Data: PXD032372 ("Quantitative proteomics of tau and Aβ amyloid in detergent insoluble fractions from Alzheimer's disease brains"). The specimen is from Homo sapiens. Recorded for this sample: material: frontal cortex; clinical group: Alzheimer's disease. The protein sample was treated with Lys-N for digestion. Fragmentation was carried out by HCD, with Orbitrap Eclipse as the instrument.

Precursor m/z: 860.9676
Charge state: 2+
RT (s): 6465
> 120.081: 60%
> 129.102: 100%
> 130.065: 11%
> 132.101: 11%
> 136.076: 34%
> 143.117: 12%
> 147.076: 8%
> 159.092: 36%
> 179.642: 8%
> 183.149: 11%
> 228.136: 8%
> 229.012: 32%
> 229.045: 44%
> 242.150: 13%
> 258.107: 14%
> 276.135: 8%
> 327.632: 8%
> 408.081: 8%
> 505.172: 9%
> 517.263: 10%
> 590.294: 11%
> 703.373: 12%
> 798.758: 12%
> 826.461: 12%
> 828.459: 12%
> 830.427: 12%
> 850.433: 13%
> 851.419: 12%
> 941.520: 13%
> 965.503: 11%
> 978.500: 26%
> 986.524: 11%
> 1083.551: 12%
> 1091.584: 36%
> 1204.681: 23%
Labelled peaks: 132.10 y1 +I; 517.26 y5; 590.29 b5; 703.37 b6 +I; 850.43 b7 +F; 978.50 b8 +Q; 1091.58 b9 +L; 1204.68 b10 +L; 242.15 y3-H2O; 258.11 internal EAG; 120.08 imm(F)
Call: KITSC[Carbamidomethyl]IFQLLQEAGI
ID confidence: 0.99
Modifications: carbamidomethylation on C5; Formula: C77H129N19O23S; Monoisotopic mass: 1719.9229 Da; Precursor error: -1.3 ppm; Explained intensity: 34%; Cleavages seen: 7 of 14; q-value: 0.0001; Organism: Homo sapiens; Precursor neutral mass: 1719.921 Da